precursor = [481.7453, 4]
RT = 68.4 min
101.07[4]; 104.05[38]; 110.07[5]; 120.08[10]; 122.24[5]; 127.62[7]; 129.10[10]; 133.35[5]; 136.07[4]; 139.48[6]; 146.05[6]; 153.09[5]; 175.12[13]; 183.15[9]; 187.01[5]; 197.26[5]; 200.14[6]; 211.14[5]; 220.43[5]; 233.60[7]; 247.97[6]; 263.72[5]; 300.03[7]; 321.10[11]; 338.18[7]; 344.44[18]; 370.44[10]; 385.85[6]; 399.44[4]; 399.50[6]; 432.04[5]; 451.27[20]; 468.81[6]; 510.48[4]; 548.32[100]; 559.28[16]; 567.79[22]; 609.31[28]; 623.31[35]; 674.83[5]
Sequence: SGGGVRRGFEGGQMPLYR
Confidence: 0.90
Alternatives: n/a
Theoretical neutral mass: 1922.9533 Da; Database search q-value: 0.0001
Labelled peaks:
mz,ion
101.07,imm Q
104.05,imm M
120.08,imm F
136.07,imm Y
175.12,y1
183.15,int. PL-CO
211.14,int. PL
338.18,y2
451.27,y3
548.32,y4
559.28,b12 2+
623.31,b13 2+

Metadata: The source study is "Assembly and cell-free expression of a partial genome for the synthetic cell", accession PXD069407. A multicistronic plasmid carrying several genes relevant to a synthetic cell, forming a partial minimal genome, was expressed in the recombinant PURE cell-free system. Conditions of this sample: material: cell-free expression reaction (PURE system); time: 16 h at 37 °C; extract: tryptic digest. Digestion: trypsin. Instrument for these spectra: Q Exactive.